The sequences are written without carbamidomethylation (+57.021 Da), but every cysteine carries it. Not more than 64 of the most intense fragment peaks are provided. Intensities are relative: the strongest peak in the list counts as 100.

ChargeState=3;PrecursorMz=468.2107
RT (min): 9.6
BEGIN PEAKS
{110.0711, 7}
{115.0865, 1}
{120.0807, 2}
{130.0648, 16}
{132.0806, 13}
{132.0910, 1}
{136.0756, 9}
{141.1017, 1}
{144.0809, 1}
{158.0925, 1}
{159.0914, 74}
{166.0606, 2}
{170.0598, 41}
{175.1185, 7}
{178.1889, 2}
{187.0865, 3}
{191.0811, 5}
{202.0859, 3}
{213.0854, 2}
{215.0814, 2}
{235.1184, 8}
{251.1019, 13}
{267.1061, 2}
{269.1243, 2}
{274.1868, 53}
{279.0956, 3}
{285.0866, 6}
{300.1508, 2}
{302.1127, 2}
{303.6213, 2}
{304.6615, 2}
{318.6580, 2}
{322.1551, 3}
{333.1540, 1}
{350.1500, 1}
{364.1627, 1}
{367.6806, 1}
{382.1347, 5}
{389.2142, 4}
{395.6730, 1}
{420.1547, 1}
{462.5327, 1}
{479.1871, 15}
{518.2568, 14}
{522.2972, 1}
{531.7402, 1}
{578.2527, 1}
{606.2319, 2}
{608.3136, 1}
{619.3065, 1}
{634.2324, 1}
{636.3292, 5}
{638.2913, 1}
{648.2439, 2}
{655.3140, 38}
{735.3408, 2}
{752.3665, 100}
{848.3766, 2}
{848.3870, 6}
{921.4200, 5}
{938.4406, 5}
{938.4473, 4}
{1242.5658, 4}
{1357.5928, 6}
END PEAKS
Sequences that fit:
1. WDYWPHEDVR: 0.99
Precursor error: +0.1 ppm; Matched intensity: 71%; Neutral mass: 1401.610 Da; Order not fixed by the main ion series: W1-D2
Annotation:
mz,ion
752.3665,y(6)
159.0914,imm(W)
274.1868,y(2)
655.3140,y(5)
479.1871,PHED internal
518.2568,y(4)
251.1019,DY-CO internal
136.0756,imm(Y)
235.1184,PH internal
175.1185,y(1)
110.0711,imm(H)
921.4200,y(7)-NH3
382.1347,HED internal
389.2142,y(3)
938.4473,y(7)
322.1551,YW-CO internal
279.0956,DY internal
735.3408,y(6)-NH3
302.1127,b(2)
267.1061,HE internal
350.1500,YW internal
462.5327,p-NH3^3
578.2527,PHEDV internal
367.6806,y(6)-H2O^2
158.0925,y(1)-NH3
364.1627,PHE internal
638.2913,y(5)-NH3

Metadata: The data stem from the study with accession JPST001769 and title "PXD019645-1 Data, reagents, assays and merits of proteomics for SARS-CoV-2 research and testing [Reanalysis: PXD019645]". Digestion protease: trypsin. Spectra from Orbitrap Fusion Lumos.